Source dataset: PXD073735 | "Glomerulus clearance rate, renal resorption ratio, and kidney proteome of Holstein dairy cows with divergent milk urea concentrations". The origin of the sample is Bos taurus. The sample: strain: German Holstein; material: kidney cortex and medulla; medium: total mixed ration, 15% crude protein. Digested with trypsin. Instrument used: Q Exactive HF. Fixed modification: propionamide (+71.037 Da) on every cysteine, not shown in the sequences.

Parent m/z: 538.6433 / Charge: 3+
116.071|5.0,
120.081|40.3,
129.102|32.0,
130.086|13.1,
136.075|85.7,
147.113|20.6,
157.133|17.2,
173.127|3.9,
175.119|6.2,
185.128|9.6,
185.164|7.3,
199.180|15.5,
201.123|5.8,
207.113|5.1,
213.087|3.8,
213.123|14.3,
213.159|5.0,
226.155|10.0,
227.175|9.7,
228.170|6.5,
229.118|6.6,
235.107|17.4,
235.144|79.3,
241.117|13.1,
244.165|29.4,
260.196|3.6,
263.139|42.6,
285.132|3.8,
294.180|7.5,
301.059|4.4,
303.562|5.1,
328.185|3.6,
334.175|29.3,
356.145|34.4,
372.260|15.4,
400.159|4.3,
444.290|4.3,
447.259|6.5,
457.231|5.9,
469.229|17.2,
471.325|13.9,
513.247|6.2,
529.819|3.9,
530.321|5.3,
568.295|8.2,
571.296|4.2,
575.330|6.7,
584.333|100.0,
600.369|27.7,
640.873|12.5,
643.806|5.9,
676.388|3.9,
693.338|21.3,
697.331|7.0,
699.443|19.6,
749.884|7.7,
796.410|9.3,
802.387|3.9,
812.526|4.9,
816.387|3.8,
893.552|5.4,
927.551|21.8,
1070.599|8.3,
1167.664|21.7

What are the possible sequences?
VYALPE[+14.0157]DLVEVKPK 90%

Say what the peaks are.
129.10: y1-H2O; 130.09: y1-NH3; 136.08: immonium Y; 147.11: y1; 157.13: int(AL-CO); 185.13: int(AL); 185.16: int(LV-CO); 201.12: int(DL-CO); 207.11: int(YA-CO); 213.12: int(PE[+14.0157]-CO); 213.16: int(LV); 226.16: y2-H2O; 228.17: int(VK); 229.12: int(DL); 235.11: int(YA); 235.14: a2; 241.12: int(PE[+14.0157]); 244.17: y2; 263.14: b2; 328.19: int(DLV); 334.18: b3; 356.15: int(PE[+14.0157]D); 372.26: y3; 447.26: b4; 457.23: int(DLVE); 469.23: int(LPE[+14.0157]D); 471.33: y4; 568.30: int(PE[+14.0157]DLV); 575.33: y10-H2O 2+; 584.33: y10 2+; 600.37: y5; 640.87: y11 2+; 676.39: y12 2+; 699.44: y6; 802.39: b7; 812.53: y7; 927.55: y8; 1070.60: y9; 1167.66: y10

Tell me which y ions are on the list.
y1, y2, y3, y4, y5, y6, y7, y8, y9, y10, y11 and y12.

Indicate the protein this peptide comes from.
Plastin-3 (PLS3, A7E3Q8), residues 600 to 613.

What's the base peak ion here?
Identity of m/z 584.333: y10 2+ - the last 10 residues (PEDLVEVKPK), charge 2+.